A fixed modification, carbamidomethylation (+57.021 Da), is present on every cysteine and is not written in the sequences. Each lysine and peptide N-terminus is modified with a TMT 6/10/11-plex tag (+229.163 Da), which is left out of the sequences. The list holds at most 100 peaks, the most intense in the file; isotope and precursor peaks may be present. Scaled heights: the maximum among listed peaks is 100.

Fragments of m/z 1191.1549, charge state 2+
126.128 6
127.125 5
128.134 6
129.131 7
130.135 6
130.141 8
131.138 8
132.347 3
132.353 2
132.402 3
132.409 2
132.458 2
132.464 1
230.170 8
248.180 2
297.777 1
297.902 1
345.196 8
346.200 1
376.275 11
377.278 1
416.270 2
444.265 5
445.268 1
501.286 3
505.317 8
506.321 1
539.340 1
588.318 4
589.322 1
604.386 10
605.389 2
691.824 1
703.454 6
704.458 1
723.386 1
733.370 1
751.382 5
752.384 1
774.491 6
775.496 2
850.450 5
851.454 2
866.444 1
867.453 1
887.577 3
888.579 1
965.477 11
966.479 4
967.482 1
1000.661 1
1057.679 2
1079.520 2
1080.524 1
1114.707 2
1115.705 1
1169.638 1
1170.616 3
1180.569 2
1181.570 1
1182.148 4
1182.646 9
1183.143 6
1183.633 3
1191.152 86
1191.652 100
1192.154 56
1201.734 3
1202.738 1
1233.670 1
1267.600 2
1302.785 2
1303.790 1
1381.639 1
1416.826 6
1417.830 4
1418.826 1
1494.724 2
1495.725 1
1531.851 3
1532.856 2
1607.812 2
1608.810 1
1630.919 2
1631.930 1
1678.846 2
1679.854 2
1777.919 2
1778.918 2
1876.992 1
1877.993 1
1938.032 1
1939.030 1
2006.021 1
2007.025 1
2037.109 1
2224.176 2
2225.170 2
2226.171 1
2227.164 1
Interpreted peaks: 126.128: reporter ion, 127.125: reporter ion, 128.134: reporter ion, 129.131: reporter ion, 130.135: reporter ion, 130.141: reporter ion, 131.138: reporter ion, 230.170: cleaved tag, 345.196: b1, 346.200: b1 13C, 376.275: y1, 377.278: y1 13C, 416.270: a2, 444.265: b2, 445.268: b2 13C, 501.286: b3, 505.317: y2, 506.321: y2 13C, 588.318: b4, 589.322: b4 13C, 604.386: y3, 605.389: y3 13C, 703.454: y4, 704.458: y4 13C, 723.386: a5, 733.370: b5-H2O, 751.382: b5, 752.384: b5 13C, 774.491: y5, 775.496: y5 13C, 850.450: b6, 851.454: b6 13C, 887.577: y6, 888.579: y6 13C, 965.477: b7, 966.479: b7 13C, 967.482: b7 13C2, 1000.661: y7, 1057.679: y8, 1079.520: b8, 1080.524: b8 13C, 1114.707: y9, 1115.705: y9 13C, 1180.569: b9, 1181.570: b9 13C, 1182.148: prec-H2O^2, 1182.646: prec-NH3^2, 1183.143: prec-NH3^2 13C, 1191.152: prec^2, 1191.652: prec^2 13C, 1192.154: prec^2 13C2, 1201.734: y10, 1202.738: y10 13C, 1267.600: b10, 1302.785: y11, 1303.790: y11 13C, 1381.639: b12, 1416.826: y12, 1417.830: y12 13C, 1418.826: y12 13C2, 1494.724: b13, 1495.725: b13 13C, 1531.851: y13, 1532.856: y13 13C, 1607.812: b14, 1608.810: b14 13C, 1630.919: y14, 1631.930: y14 13C, 1678.846: b15, 1679.854: b15 13C, 1777.919: b16, 1778.918: b16 13C, 1876.992: b17, 1877.993: b17 13C, 1938.032: y17, 1939.030: y17 13C, 2006.021: b18, 2007.025: b18 13C, 2037.109: y18
Best candidate: DVGSYVDNTSGGLLAVVEK
Confidence in the match: almost certain
Elemental formula: C99[13C]8H175N23[15N]2O35; Monoisotopic mass: 2380.2892 Da; Bond coverage: 18 of 18; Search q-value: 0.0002; Measured neutral mass: 2380.295 Da

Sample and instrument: Sample origin: Oceanidesulfovibrio marinus. Sample details: run type: fraction series; strain: CS1; material: cells. The protease here was trypsin. Fragmentation by HCD; spectra measured on Q Exactive Plus.